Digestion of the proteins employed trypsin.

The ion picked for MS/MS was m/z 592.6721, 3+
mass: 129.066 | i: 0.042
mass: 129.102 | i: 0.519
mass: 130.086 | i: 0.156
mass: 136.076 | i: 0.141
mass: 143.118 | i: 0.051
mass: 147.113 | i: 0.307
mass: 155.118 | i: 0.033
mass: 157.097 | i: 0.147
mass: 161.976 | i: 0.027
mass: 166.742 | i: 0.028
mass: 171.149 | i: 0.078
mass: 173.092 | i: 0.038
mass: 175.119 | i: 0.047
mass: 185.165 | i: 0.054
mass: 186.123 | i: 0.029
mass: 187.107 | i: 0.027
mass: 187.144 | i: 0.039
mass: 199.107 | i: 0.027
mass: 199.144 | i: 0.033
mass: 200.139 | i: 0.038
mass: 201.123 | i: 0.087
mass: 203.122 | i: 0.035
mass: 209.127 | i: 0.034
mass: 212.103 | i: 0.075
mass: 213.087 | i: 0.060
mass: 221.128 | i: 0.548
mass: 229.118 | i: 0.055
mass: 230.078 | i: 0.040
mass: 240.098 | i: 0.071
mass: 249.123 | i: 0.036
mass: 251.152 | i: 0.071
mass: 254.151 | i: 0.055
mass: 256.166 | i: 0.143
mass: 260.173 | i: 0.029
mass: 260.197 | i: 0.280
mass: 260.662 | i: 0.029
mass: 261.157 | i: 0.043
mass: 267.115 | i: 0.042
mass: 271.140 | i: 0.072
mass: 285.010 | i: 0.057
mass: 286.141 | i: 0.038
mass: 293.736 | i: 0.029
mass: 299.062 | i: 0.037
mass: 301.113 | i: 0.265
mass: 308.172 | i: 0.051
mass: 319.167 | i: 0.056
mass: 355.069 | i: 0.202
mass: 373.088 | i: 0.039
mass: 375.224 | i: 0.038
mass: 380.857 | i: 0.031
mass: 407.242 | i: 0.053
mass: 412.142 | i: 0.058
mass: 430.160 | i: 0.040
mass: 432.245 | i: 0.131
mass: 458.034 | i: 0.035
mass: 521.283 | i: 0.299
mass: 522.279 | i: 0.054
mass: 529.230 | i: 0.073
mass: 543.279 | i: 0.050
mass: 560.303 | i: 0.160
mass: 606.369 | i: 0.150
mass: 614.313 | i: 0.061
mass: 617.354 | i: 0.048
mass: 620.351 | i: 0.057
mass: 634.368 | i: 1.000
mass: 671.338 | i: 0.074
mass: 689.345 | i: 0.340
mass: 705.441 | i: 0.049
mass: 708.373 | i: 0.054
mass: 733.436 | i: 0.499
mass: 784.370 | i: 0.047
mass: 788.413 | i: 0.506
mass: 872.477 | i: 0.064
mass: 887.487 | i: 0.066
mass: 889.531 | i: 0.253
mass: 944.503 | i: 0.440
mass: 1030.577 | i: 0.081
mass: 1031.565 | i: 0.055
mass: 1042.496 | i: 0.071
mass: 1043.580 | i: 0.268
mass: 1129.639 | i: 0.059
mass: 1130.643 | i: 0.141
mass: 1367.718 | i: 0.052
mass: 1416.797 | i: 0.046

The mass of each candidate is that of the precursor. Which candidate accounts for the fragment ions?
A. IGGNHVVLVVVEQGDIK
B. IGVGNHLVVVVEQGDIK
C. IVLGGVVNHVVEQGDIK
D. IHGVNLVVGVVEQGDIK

Answer: D
b and y ions matched in the spectrum: 9 for A, 9 for B, 9 for C and 17 for D.

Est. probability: 99%
Fragment ions: 129.102 [y1-H2O+], 130.086 [y1-NH3+], 147.113 [y1+], 157.097 [int. GV], 171.149 [int. VV-CO], 199.144 [int. VV], 201.123 [int. VE-CO], 229.118 [int. VE], 251.152 [b2+], 256.166 [int. VVG], 260.197 [y2+], 271.140 [int. GVN], 286.141 [int. GDI], 301.113 [int. QGD], 308.172 [b3+], 375.224 [y3+], 407.242 [b4+], 430.160 [int. EQGD], 432.245 [y4+], 521.283 [b5+], 543.279 [y5-NH3+], 560.303 [y5+], 606.369 [a6+], 634.368 [b6+], 671.338 [y6-H2O+], 689.345 [y6+], 705.441 [a7+], 733.436 [b7+], 788.413 [y7+], 887.487 [y8+], 889.531 [b9+], 944.503 [y9+], 1043.580 [y10+]